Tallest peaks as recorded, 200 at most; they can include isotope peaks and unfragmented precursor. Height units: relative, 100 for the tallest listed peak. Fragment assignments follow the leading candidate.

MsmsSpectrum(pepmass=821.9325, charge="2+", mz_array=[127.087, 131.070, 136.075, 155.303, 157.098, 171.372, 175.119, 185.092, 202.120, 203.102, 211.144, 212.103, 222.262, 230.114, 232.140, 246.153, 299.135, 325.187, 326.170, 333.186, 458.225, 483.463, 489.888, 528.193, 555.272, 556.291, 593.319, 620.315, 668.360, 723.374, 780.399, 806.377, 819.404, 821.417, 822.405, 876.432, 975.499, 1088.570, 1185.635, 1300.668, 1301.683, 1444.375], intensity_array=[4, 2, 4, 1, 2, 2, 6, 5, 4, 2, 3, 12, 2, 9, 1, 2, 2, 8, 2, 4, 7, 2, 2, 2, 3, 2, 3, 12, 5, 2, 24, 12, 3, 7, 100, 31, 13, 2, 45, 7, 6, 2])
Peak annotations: y1 +R (175.12), y2 +G (232.14), y5 +PYQ (620.32), y7 +AQ (819.40), y8 +G (876.43), y9 +V (975.50), y10 +L (1088.57), y11 +P (1185.64), y11 2+ (593.32), y12 +D (1300.67), b2 +(+57.02)-AT (230.11), b4 +ID (458.23), b5 +P (555.27), b6 +L (668.36), b2-H2O (212.10), b3-H2O (325.19), a2 (202.12), int. VG (157.10), int. PL (211.14), int. IDP (326.17), imm Y (136.08), y12 isotope (1301.68)
Proposed peptide: (+57.02)-ATIDPLVGAQPYQGR
Confidence: likely, 70%

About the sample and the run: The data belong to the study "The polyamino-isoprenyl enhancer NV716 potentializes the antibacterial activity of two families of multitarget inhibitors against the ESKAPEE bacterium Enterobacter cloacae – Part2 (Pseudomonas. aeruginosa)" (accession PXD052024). The biological source of the sample is Pseudomonas aeruginosa BWHPSA046. The protein sample was treated with trypsin for digestion. Data acquired on Q Exactive Plus. Where isotope peaks gave a fragment's charge, it was converted to its singly charged m/z.